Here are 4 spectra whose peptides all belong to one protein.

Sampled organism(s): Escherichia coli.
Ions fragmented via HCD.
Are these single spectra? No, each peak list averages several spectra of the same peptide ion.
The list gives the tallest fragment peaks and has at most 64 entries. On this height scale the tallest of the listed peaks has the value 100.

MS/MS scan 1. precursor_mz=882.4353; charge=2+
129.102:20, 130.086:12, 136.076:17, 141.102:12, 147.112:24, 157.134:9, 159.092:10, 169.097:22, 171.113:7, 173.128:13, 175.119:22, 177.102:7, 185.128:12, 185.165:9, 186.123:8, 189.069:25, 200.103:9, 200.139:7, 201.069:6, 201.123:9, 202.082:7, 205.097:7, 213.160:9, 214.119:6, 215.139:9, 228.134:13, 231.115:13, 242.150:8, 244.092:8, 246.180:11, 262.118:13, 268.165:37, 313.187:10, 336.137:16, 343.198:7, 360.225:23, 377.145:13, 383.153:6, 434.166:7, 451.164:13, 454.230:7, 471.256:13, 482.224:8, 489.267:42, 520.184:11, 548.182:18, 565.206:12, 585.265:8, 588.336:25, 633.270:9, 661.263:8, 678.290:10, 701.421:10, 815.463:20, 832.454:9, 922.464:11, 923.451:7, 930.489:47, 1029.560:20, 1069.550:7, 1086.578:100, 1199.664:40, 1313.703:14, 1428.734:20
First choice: MGFN(+0.98)NLGVDNLVENVK, 0.98
Annotated peaks:
- 1086.58: y10
- 930.49: y8
- 489.27: y4
- 1199.66: y11
- 588.34: y5
- 189.07: b2
- 147.11: y1
- 360.23: y3
- 815.46: y7
- 1428.73: y13
- 129.10: y1-H2O
- 1029.56: y9
- 548.18: b5-NH3
- 336.14: b3
- 1313.70: y12
- 228.13: internal NL
- 377.15: internal FN(+0.98)N
- 451.16: b4
- 471.26: y4-H2O
- 130.09: y1-NH3
- 565.21: b5
- 246.18: y2
- 678.29: b6
- 701.42: y6
- 185.17: internal LV-CO
- 213.16: internal LV
- 186.12: internal NV-CO
- 244.09: internal EN
- 661.26: b6-NH3
- 200.14: internal NL-CO
- 1069.55: y10-NH3
- 177.10: internal GF-CO
- 434.17: internal GFN(+0.98)N
- 343.20: y3-NH3
- 205.10: internal GF
- 171.11: internal LG
- 214.12: internal NV

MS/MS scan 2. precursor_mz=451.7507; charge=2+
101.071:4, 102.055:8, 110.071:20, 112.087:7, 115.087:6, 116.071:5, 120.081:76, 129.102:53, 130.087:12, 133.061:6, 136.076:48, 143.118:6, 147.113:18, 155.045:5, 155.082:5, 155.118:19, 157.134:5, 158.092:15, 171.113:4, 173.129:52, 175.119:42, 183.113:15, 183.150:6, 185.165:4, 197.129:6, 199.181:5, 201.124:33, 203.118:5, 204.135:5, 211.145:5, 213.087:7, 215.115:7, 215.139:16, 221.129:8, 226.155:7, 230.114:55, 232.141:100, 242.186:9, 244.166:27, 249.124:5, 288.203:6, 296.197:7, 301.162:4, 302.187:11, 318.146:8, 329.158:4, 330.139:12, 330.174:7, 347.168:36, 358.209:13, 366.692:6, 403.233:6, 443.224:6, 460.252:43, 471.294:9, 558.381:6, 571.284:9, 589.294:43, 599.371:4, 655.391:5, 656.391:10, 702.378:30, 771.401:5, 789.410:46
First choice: LSLELN(+0.98)GR, 0.99
Annotated peaks:
- 232.14: y2
- 173.13: a2
- 789.41: y7
- 589.29: y5
- 460.25: y4
- 175.12: y1
- 347.17: y3
- 201.12: b2
- 702.38: y6
- 158.09: y1-NH3
- 183.11: b2-H2O
- 330.14: y3-NH3
- 571.28: y5-H2O
- 102.06: E immonium
- 296.20: b3-H2O
- 215.12: y2-NH3
- 112.09: R-NH3 immonium
- 771.40: y7-H2O
- 329.16: y3-H2O

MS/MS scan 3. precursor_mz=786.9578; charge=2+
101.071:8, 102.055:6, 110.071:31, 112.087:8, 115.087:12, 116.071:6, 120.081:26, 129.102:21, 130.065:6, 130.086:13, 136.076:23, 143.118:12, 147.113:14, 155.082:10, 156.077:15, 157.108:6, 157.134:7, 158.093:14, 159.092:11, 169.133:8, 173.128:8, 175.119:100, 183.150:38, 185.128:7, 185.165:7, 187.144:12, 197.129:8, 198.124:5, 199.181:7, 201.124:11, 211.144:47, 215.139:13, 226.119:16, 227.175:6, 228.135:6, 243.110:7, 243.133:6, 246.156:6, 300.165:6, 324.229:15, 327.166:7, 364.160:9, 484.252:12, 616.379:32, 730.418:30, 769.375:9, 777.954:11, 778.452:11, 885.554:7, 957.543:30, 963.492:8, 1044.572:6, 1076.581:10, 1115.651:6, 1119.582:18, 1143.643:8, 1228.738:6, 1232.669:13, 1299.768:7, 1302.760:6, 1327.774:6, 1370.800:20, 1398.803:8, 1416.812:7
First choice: LPIIGVGGIDSVIAAR plus a sodium ion in place of a proton (+21.982 Da), site not determined, 0.99
Annotated peaks:
- 175.12: y1
- 211.14: b2
- 183.15: a2
- 616.38: y6
- 957.54: b10
- 730.42: y15(2+)
- 1370.80: a15
- 1119.58: y12-NH3
- 324.23: b3
- 158.09: y1-NH3
- 1232.67: y13-NH3
- 778.45: precursor-NH3(2+)
- 777.95: precursor-H2O(2+)
- 112.09: R-NH3 immonium
- 1398.80: b15
- 1143.64: b12
- 963.49: y10-NH3
- 199.18: internal II-CO
- 157.13: internal IA-CO
- 185.13: internal IA
- 1299.77: a14
- 246.16: y2
- 1115.65: a12
- 1327.77: b14
- 157.11: y1-H2O
- 227.18: internal II
- 1044.57: b11
- 300.17: y3-NH3
- 228.14: internal GGI

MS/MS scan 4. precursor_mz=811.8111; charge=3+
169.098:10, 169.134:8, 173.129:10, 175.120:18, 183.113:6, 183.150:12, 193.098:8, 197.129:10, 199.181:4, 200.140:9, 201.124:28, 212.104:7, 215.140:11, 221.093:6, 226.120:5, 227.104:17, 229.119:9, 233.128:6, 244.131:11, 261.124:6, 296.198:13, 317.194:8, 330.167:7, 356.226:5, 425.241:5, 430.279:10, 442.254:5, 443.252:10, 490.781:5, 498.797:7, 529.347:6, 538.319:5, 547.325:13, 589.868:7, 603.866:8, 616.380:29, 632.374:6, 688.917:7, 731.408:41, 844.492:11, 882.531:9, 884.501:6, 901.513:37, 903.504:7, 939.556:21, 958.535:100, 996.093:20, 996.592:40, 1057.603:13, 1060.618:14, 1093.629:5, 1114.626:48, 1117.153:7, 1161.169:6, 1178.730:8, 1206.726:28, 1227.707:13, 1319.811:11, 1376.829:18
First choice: LSLELNGRLPIIGVGGIDSVIAAR, 0.99
Annotated peaks:
- 958.54: y10
- 1114.63: y12
- 731.41: y7
- 996.59: b9
- 901.51: y9
- 616.38: y6
- 201.12: b2
- 1206.73: b11
- 939.56: y19(2+)
- 996.09: y20(2+)
- 175.12: y1
- 1376.83: b13
- 1060.62: y21(2+)
- 547.33: b10(2+)
- 1227.71: y13
- 1057.60: y11
- 296.20: b3-H2O
- 1319.81: b12
- 844.49: y8
- 173.13: a2
- 430.28: y4
- 443.25: b4
- 882.53: y18(2+)
- 229.12: internal ID
- 1178.73: a11
- 603.87: b11(2+)
- 317.19: y3
- 498.80: b9(2+)
- 1117.15: y22(2+)
- 330.17: internal SLE
- 688.92: b13(2+)
- 183.11: b2-H2O
- 529.35: y5
- 442.25: b8(2+)
- 425.24: b4-H2O

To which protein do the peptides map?
Dihydroorotate dehydrogenase (quinone) (pyrD, P0A7E1).

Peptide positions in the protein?
MGFNNLGVDNLVENVK (113-128), LSLELNGR (282-289), LSLELNGRLPIIGVGGIDSVIAAR (282-305), LPIIGVGGIDSVIAAR (290-305).

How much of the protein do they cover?
Coverage = 40/336 residues = 12%.